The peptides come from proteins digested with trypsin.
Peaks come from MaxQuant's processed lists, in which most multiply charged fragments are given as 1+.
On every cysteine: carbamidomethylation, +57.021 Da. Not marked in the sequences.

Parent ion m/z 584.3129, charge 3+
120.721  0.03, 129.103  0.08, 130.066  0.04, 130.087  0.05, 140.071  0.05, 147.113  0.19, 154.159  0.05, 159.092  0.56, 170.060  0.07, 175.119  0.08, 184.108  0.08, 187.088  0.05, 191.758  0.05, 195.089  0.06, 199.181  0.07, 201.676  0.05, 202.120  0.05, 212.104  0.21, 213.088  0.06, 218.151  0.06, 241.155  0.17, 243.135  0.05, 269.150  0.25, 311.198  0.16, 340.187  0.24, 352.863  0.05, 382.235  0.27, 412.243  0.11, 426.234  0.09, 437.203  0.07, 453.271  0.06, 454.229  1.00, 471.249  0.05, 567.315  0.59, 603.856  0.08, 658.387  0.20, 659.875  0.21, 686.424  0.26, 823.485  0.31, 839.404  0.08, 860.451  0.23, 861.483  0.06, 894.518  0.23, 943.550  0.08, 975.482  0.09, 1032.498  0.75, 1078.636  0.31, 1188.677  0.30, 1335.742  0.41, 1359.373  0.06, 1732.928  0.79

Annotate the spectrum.
147.11 y1, 218.15 y2, 686.42 y6, 823.49 y7, 412.24 y7(2+), 894.52 y8, 1078.64 y10, 603.86 y11(2+), 1335.74 y12, 129.10 y1-H2O, 130.09 y1-NH3, 212.10 b2-H2O, 213.09 b2-NH3, 839.40 b7-H2O, 202.12 a2, 159.09 imm(W)

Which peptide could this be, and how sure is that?
1) QTWEQALAHINQLAK (prob. 0.99)